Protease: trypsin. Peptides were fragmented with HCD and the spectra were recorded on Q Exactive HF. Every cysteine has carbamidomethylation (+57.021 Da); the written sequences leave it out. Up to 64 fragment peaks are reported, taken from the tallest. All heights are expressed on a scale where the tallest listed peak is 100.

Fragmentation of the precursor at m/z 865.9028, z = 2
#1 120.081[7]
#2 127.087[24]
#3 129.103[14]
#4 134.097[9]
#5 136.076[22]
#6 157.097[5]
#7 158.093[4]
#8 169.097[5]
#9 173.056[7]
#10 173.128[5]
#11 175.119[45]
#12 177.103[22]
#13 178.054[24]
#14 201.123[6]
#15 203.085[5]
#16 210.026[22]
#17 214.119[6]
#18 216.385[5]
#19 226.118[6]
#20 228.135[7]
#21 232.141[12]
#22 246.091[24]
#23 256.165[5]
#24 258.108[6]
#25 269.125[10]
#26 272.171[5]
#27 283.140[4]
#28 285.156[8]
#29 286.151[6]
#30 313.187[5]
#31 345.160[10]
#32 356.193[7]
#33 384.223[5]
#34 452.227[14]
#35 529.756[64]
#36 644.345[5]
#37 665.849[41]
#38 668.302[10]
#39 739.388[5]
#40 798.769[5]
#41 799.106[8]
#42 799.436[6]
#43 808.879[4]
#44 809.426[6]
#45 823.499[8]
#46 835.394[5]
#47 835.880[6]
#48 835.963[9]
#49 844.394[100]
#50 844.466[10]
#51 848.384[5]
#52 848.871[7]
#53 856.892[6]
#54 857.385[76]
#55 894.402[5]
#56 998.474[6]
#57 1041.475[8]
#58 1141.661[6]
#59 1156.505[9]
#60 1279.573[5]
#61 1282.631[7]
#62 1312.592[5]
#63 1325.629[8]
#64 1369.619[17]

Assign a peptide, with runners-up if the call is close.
{"(+43.01)-AMVGGVDFSRSEYNR": "highly likely"}

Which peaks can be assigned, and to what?
immonium F = 120.081, internal VG-CO = 129.103, immonium Y = 136.076, internal VG = 157.097, y1-NH3 = 158.093, y1 = 175.119, internal VGG = 214.119, b2 = 246.091, internal VGGV = 313.187, b3 = 345.160, y3 = 452.227, y8^2 = 529.756, y5 = 668.302, y14^2 = 808.879, precursor-H2O^2 = 856.892, precursor-NH3^2 = 857.385, y7-NH3 = 894.402, y8-NH3 = 1041.475, y9-NH3 = 1156.505, b12 = 1279.573, y11-NH3 = 1312.592, y12-NH3 = 1369.619

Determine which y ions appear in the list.
y1, y3, y5, y8 and y14.

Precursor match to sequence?
Error in ppm: +3.9 (calculated m/z 865.8994).

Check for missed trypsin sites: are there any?
Missed cleavage count: 1; located after R10.

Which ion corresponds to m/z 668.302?
Peak at m/z 668.302, assigned y5: the last 5 residues (SEYNR), charge 1+.